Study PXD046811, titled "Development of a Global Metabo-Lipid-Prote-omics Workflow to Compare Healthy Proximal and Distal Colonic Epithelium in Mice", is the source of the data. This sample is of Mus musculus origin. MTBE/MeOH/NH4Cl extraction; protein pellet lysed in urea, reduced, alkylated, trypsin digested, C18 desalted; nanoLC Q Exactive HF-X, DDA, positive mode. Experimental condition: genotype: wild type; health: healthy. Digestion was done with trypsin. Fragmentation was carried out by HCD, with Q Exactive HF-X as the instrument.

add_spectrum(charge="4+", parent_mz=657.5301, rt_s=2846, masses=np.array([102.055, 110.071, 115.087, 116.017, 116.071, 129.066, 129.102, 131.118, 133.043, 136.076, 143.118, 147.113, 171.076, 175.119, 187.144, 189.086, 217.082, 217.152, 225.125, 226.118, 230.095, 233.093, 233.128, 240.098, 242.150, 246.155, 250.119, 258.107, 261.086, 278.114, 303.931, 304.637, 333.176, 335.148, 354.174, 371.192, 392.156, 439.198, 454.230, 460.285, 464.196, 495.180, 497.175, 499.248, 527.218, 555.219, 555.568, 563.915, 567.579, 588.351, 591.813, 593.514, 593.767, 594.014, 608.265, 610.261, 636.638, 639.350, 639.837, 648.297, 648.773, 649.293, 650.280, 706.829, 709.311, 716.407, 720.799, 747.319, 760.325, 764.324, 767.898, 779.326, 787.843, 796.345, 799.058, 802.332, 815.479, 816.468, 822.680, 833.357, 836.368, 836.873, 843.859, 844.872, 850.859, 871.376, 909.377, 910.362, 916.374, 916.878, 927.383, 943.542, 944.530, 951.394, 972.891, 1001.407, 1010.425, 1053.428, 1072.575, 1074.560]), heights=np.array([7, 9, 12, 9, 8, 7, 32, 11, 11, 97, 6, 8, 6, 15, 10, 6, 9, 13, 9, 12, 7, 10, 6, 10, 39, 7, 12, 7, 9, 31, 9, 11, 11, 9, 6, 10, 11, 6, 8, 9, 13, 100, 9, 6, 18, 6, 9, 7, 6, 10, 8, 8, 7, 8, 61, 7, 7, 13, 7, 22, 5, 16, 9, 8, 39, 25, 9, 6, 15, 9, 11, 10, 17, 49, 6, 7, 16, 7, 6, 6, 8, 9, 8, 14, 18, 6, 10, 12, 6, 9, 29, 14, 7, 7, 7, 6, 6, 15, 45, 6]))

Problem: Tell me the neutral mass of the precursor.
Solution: The value is 2626.091 Da, the product of (m/z − 1.00728) and 4.

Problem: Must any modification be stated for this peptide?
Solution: Yes. On the peptide: carbamidomethylation on C15, carbamidomethylation on C19 and carbamidomethylation on C20.

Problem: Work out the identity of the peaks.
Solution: 102.06 -> E immonium, 133.04 -> C(cam) immonium, 136.08 -> Y immonium, 171.08 -> int. ST-18, 175.12 -> y1, 189.09 -> int. ST, 250.12 -> a2, 261.09 -> b2-17, 278.11 -> b2, 304.64 -> y4^2, 335.15 -> y2, 392.16 -> b3, 464.20 -> b7^2, 495.18 -> y3, 527.22 -> y8^2, 555.22 -> b4, 567.58 -> y14^3, 608.27 -> y4, 648.30 -> int. PYSKGD, 709.31 -> y5, 720.80 -> y12^2, 779.33 -> y6-17, 787.84 -> b13^2, 796.35 -> y6, 802.33 -> y13^2, 836.37 -> b14^2, 836.87 -> b14^2 isotope, 850.86 -> y14^2, 909.38 -> b7-18, 910.36 -> b7-17, 916.37 -> b15^2, 916.88 -> b15^2 isotope, 927.38 -> b7, 951.39 -> b16-17^2, 972.89 -> y16^2, 1001.41 -> b17-18^2, 1010.43 -> b17^2, 1053.43 -> y8

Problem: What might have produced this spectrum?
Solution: YNNYKEDPYSKGDPC[+57.0215]STIC[+57.0215]C[+57.0215]R - 0.99
Another precursor seems to contribute: IQEQVQQTLAR, charge 2, m/z 657.36; its peaks: 242.15 -> b2, 246.16 -> y2, 371.19 -> b3, 460.29 -> y4, 499.25 -> b4, 716.41 -> y6, 815.48 -> y7, 1072.58 -> y9